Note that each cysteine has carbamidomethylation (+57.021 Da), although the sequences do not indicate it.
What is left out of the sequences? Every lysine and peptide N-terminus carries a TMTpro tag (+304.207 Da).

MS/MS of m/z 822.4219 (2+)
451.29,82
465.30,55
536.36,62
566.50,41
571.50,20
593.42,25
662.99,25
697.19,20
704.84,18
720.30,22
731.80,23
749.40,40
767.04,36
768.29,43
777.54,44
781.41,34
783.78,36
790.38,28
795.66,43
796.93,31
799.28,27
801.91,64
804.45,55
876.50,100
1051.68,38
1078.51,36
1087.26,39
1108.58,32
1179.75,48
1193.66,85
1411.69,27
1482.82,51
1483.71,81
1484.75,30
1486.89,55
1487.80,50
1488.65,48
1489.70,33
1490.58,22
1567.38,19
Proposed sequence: CAGPGEMADK
Assignment confidence: firm, 99%
Could also be: n/a
Chemical formula: C56[13C]14H116N14[15N]4O22S2
Calculated monoisotopic mass: 1642.8304 Da
Error: -0.7 ppm
Backbone bonds with an ion: 6 of 9
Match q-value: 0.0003
Order not fixed by the main ion series: P4-E6, M7-A8
Peak labels: y_1 at 451.29, b_1 at 465.30, b_2 at 536.36, y_2 at 566.50, b_3 at 593.42, y_4 at 768.29, b_6 at 876.50, y_7 at 1051.68, b_8 at 1078.51, y_8 at 1108.58, y_9 at 1179.75, b_9 at 1193.66

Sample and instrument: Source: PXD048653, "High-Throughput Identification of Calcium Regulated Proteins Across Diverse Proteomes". Biological source: Homo sapiens. Sample conditions: strain: HEK293T; material: cell lysate, soluble fraction after heating; treatment: thermal gradient 42-62 °C (PISA); fraction: 2. Proteins were proteolysed with trypsin. Acquisition details: instrument Orbitrap Eclipse, fragmentation CID. Fragment masses are of low resolution, good to about 0.5 m/z.